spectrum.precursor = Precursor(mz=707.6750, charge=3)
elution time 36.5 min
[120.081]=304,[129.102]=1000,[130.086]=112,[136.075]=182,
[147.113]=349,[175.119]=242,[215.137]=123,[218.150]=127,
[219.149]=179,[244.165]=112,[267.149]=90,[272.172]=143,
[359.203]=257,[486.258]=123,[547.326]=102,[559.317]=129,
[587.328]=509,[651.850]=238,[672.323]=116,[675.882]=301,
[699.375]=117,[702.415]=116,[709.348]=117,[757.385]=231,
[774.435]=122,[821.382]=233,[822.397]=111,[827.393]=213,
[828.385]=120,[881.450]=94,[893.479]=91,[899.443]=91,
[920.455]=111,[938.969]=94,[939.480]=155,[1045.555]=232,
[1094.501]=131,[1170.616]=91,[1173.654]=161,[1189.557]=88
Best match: AKPNDAETLSSSVDM[Oxidation]SLSPR, very likely, 90%
Elemental formula: C86H145N25O35S | Monoisotopic mass: 2120.0056 Da | Mass error: -1.1 ppm | Bonds covered: 8 of 19 | Peptide ends: one end was not made by the enzyme
Identified fragments: 175.119 y1, 272.172 y2, 359.203 y3, 559.317 y5, 757.385 y7-CH4SO, 821.382 y7, 827.393 b8, 920.455 y8, 1094.501 y10

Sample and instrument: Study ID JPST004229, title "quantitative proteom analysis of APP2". The sample originates from Arabidopsis thaliana. The study examines how Rubisco large subunit (RbcL) in Arabidopsis is processed at its N-terminus by chloroplast aminopeptidases (MetAP1C, AMPP2) and the acetyltransferase GNAT7. It asks how disrupting this pathway affects Rubisco assembly, stimulation and stability. This dataset is a quantitative proteome analysis related to AMPP2. The enzyme used for digestion was trypsin. Setup: Orbitrap Exploris 480, HCD.